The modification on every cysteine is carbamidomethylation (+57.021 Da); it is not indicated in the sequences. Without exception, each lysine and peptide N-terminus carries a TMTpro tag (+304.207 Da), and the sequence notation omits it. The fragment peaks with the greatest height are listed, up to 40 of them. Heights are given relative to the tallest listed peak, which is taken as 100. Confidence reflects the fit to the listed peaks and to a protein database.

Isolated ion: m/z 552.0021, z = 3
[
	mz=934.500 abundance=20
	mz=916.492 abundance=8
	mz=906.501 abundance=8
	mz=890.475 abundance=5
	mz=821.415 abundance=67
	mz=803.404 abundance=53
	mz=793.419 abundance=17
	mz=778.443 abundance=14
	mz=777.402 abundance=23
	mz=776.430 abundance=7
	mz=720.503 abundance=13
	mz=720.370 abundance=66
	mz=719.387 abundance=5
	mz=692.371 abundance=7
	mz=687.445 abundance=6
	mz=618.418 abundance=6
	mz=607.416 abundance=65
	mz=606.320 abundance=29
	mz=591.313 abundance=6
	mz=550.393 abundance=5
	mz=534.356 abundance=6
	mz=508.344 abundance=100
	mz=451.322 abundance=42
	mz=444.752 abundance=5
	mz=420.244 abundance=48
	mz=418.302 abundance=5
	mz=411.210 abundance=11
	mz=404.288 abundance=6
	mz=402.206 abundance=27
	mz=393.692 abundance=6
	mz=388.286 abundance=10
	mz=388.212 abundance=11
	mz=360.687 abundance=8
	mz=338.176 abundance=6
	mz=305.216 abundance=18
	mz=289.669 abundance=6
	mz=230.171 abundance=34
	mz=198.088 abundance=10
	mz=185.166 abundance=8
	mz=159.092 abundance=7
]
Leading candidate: DWNTLIVGK
Match probability: 99%
Also possible: -
Chemical formula: C64[13C]14H126N14[15N]4O20; Calculated monoisotopic mass: 1652.9747 Da; Explained intensity: 71%; Source protein: Protein arginine N-methyltransferase 5 (Prmt5, Q8CIG8); Organism: Mus musculus; Observed mass: 1652.984 Da; Residues whose order the peaks leave open: none
Identified fragments:
451.322	y1
508.344	y2
607.416	y3
720.503	y4
420.244	b1
606.320	b2
720.370	b3
821.415	b4
934.500	b5
803.404	b4-H2O
916.492	b5-H2O
692.371	a3
793.419	a4
906.501	a5
159.092	immonium W
305.216	intact tag

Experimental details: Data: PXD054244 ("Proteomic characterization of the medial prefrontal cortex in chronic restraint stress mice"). The origin of the sample is Mus musculus. Sample conditions: material: medial prefrontal cortex. The proteins underwent trypsin digestion. The instrument in this experiment was Orbitrap Fusion Lumos.